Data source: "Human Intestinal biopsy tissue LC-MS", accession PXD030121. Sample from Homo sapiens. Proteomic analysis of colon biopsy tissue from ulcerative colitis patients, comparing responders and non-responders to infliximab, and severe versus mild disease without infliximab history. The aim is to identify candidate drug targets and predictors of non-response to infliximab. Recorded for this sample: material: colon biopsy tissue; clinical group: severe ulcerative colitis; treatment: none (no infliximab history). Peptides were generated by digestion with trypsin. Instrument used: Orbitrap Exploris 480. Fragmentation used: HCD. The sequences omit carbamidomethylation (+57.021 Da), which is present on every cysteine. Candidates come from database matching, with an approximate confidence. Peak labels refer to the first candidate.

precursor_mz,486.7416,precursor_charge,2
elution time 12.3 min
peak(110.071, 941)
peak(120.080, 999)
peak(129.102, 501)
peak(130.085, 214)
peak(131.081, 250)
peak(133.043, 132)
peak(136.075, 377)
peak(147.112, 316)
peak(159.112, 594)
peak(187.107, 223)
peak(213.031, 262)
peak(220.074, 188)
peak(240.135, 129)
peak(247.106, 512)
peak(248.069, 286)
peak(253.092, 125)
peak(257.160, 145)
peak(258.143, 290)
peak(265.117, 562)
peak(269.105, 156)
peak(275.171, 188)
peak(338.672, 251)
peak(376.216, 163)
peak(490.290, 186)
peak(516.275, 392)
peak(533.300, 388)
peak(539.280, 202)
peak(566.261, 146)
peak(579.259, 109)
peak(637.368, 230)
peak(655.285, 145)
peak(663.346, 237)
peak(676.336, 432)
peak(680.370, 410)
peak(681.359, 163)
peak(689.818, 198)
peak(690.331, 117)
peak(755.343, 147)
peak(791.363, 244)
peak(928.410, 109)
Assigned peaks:
* 120.080 = F immonium
* 265.117 = a2
* 129.102 = y1-H2O
* 680.370 = y5
* 516.275 = y4-NH3
* 533.300 = y4
* 136.075 = Y immonium
* 147.112 = y1
* 258.143 = y2-NH3
* 663.346 = y5-NH3
* 130.085 = y1-NH3
* 275.171 = y2
* 257.160 = y2-H2O
ID: EYFSK(carb)QK (90%)
Formula: C44H65N11O14 | Calculated monoisotopic mass: 971.4712 Da | Mass error: -2.7 ppm | Backbone bonds with an ion: 4 of 6 | Source protein: Peroxiredoxin-1 (PRDX1, Q06830) | Observed mass: 971.469 Da